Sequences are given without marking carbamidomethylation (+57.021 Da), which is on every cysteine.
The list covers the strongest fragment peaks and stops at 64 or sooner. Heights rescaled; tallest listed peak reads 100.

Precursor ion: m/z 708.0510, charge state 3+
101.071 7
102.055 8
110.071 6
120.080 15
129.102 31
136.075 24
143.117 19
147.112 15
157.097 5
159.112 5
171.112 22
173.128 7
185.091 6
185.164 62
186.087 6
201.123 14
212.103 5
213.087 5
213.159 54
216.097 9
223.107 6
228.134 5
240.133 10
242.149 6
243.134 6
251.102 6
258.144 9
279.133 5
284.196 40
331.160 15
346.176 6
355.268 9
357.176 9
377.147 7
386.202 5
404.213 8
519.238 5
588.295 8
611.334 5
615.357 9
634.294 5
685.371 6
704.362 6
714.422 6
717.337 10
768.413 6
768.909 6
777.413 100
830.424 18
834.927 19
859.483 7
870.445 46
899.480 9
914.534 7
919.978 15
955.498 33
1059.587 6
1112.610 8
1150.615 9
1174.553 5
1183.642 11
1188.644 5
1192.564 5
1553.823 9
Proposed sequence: LVAVADPSSVAGRPGLIDQEK - confident
Theoretical neutral mass: 2121.1430 Da
Error: -5.6 ppm
Explained intensity: 68%
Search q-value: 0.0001
Measured neutral mass: 2121.131 Da
Peptide ends: one end was not made by the enzyme
Peak labels:
101.07,Imm-Q
102.06,Imm-E
129.10,y1-H2O
143.12,internal VA-CO
147.11,y1
157.10,internal PS-CO
171.11,internal VA
185.09,internal PS
185.16,a2
213.09,internal DP
213.16,b2
228.13,internal VAG
242.15,internal AVA
258.14,y2-H2O
284.20,b3
357.18,internal IDQ
386.20,y3-H2O
404.21,y3
519.24,y4
685.37,y13++
768.41,y15-H2O++
768.91,y15-NH3++
777.41,y15++
834.93,y16++
870.45,y17++
899.48,y8
919.98,y18++
955.50,y19++
1112.61,y10
1183.64,y11
1553.82,y15

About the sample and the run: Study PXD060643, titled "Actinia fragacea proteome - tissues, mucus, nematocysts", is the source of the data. The sample analysed here came from Actinia fragacea. Sample conditions: extract: SDT buffer protein extract, trypsin digest. Enzyme: trypsin. Instrument and fragmentation method: Q Exactive HF, HCD.